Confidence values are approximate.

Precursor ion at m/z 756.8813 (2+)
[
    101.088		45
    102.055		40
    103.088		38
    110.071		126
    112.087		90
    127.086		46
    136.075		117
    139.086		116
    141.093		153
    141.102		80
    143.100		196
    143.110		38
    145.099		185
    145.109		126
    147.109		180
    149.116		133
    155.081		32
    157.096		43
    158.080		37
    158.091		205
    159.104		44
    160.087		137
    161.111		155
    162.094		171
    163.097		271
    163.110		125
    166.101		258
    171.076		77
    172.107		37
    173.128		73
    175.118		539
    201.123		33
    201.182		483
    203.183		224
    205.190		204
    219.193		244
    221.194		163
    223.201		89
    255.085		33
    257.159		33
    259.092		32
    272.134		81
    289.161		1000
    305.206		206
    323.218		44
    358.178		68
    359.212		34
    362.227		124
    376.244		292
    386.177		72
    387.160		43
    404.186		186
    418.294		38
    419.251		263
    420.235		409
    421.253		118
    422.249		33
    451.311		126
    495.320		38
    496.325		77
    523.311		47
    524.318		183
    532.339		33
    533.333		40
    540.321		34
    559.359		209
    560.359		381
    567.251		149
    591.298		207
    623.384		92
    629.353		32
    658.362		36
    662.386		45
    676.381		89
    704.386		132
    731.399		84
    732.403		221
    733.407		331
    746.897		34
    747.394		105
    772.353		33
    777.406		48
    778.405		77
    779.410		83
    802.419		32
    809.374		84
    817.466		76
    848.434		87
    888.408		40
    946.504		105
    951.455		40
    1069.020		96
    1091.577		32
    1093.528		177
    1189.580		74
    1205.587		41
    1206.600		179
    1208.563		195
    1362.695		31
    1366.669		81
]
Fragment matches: 175.118 y1 +R; 289.161 y3 +GG; 404.186 y4 +N(+0.98); 567.251 y5 +Y; 809.374 y7 +IE; 1093.528 y10 +GNI; 420.235 b1 +(+304.21)-D; 591.298 b3 +GN; 704.386 b4 +I; 817.466 b5 +I; 946.504 b6 +E; 158.091 y1-NH3; 272.134 y3-NH3; 386.177 y4-H2O; 387.160 y4-NH3; 1091.577 b7-H2O; 1206.600 b8-H2O; 102.055 imm. E; 112.087 imm. R-NH3; 136.075 imm. Y
Best hit: (+304.21)-DGNIIEYN(+0.98)GGR
Probability: 99%
Error: -2.8 ppm
Matched intensity: 31%
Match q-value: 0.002
Source protein: Protein disulfide-isomerase (pdi-2, A0A0V1IVF8)
Neutral mass: 1511.748 Da
Order taken from the database: G2-N3

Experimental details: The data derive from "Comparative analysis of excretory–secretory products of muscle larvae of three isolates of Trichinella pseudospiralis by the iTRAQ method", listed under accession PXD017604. The biological source of the sample is Trichinella pseudospiralis. Experimental condition: material: excretory-secretory products of muscle larvae; time: muscle larva stage; isolates mixed: USA, Australia, Russia (2 channels each). Enzymatic digestion was performed using trypsin. Run on Q Exactive.